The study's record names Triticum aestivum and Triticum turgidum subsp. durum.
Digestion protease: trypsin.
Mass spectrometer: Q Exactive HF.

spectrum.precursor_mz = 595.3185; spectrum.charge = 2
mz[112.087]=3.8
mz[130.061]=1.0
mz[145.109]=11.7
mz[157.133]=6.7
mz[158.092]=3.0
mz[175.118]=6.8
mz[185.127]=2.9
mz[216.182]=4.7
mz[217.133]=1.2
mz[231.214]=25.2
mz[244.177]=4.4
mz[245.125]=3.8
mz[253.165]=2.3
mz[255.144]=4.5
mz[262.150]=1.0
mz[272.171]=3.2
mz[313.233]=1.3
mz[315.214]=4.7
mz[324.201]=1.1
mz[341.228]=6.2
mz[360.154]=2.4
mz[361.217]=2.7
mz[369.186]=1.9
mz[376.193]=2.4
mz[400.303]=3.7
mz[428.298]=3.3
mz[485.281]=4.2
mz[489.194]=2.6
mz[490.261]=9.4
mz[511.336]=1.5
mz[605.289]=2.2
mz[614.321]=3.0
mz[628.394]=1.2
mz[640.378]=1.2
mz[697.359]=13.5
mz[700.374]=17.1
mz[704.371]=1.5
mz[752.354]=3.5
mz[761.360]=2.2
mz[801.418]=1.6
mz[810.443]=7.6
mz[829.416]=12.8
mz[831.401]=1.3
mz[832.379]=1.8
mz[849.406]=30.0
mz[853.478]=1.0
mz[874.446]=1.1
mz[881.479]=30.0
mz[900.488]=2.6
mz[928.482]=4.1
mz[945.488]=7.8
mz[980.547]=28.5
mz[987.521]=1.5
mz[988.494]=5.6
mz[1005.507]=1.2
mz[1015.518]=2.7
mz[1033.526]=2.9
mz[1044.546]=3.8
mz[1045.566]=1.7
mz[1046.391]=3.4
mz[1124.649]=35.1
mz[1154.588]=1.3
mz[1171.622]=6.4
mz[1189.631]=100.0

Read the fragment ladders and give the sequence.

For the precursor at m/z 595.3185 in charge state 2+, the neutral mass is 1188.622 Da.

y series, reading in from the C-terminus, initial value water plus a proton (19.018):
y1 175.118: +156.100 = R
y2 262.150: +87.032 = S
y3 361.217: +99.067 = V
y4 490.261: +129.044 = E
y5 605.289: +115.028 = D
y6 752.354: +147.065 = F
y7 849.406: +97.052 = P
y8 1005.507: +156.101 = R
Subtracting the last y ion from MH+: 184.12 = a gap, perhaps A + L/I

b-ion series, N-terminus onward, starting at 1.007 (a proton):
b2 185.127: +184.120 = a gap, perhaps A + L/I
b3 341.228: +156.101 = R
b(n) 700.374: +359.146 = residues left unassigned
b(n) 829.416: +129.042 = E
b(n) 928.482: +99.066 = V
b(n) 1015.518: +87.036 = S
The last b ion falls 156.10 short of MH+ minus water, which corresponds to R

These singly charged ions give only part of the sequence: [184.120]RPFDEVSR.

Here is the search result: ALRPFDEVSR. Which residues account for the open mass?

AL weighs 184.121, for the gap of 184.120.
Its calculated mass is 1188.625 Da, and the precursor gives 1188.622.

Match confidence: 0.99
What each peak is:
- imm R-NH3, 112.087
- a2, 157.133
- y1-NH3, 158.092
- y1, 175.118
- b2, 185.127
- y2-NH3, 245.125
- y2, 262.150
- a3, 313.233
- b3-NH3, 324.201
- b3, 341.228
- PFD internal, 360.154
- y3, 361.217
- PFDE internal, 489.194
- y4, 490.261
- y5, 605.289
- b6, 700.374
- y6, 752.354
- a7, 801.418
- b7, 829.416
- y7-H2O, 831.401
- y7-NH3, 832.379
- y7, 849.406
- a8, 900.488
- b8, 928.482
- a9, 987.521
- y8, 1005.507
- b9, 1015.518
- p, 1189.631